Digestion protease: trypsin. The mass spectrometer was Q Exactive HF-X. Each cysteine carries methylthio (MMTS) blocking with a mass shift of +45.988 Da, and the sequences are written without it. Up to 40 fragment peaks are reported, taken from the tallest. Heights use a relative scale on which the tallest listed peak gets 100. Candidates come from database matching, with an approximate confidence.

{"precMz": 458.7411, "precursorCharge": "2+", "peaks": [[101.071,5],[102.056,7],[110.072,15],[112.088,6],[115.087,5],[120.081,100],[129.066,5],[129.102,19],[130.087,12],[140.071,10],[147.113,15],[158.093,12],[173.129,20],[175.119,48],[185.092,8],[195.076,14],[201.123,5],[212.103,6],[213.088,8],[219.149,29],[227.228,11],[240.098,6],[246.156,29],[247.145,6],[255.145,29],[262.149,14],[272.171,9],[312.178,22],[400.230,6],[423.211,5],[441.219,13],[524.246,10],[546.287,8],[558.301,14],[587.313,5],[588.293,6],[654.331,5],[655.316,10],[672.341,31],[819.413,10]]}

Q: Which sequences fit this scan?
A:
  TVEPLDSR [99%]

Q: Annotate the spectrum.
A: 175.119 is y1 +R | 262.149 is y2 +S | 587.313 is y5 +PLD | 201.123 is b2 +TV | 158.093 is y1-NH3 | 173.129 is a2 | 102.056 is imm E | 112.088 is imm R-NH3

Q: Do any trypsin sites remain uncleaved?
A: It has none.

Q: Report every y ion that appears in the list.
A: y1, y2 and y5.

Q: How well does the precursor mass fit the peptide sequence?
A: Expected m/z 458.7404; deviation +1.6 ppm.